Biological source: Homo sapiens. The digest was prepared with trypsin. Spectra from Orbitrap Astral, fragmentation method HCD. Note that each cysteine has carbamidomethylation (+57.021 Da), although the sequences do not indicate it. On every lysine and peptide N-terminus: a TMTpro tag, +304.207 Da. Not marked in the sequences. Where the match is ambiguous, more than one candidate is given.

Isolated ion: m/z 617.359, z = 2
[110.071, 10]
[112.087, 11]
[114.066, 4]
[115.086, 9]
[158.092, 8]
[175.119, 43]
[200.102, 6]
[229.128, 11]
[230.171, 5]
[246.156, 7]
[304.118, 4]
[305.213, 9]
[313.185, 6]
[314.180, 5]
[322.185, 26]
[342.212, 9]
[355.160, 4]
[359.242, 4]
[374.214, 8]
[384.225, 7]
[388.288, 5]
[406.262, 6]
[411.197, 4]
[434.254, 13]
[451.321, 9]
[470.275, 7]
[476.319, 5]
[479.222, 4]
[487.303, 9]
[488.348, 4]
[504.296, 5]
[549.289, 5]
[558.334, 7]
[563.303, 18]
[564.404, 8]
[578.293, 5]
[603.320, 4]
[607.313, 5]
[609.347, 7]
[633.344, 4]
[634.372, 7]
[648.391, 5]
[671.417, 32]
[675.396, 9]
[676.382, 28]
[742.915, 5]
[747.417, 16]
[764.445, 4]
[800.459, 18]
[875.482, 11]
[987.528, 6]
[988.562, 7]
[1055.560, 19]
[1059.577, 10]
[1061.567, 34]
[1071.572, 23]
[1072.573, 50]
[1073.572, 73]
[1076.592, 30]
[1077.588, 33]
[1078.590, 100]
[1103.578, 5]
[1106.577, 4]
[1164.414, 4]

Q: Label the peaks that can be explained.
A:
y1 +R 175.12
y2 +A 246.16
y3 +L 359.24
y4 +Q 487.30
y5 +A 558.33
y6 +I 671.42
y7 +E 800.46
b1 +E 434.25
b2 +E 563.30
b3 +I 676.38
b4 +A 747.42
b5 +Q 875.48
b6 +L 988.56
y1-NH3 158.09
y2-NH3 229.13
y3-NH3 342.21
y4-NH3 470.28
a1 406.26
a3 648.39
internal-IAQ 313.19
internal-AQLA 384.23
immonium R-NH3 112.09
intact tag 305.21

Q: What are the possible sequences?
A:
* EEIAQLAR, confident

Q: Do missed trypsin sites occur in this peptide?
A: There are none.

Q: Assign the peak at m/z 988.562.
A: Ion b6 is the peak at m/z 988.562: the first 6 residues (EEIAQL), charge 1+.

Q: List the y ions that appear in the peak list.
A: y1, y2, y3, y4, y5, y6 and y7.

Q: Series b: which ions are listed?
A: b1, b2, b3, b4, b5 and b6.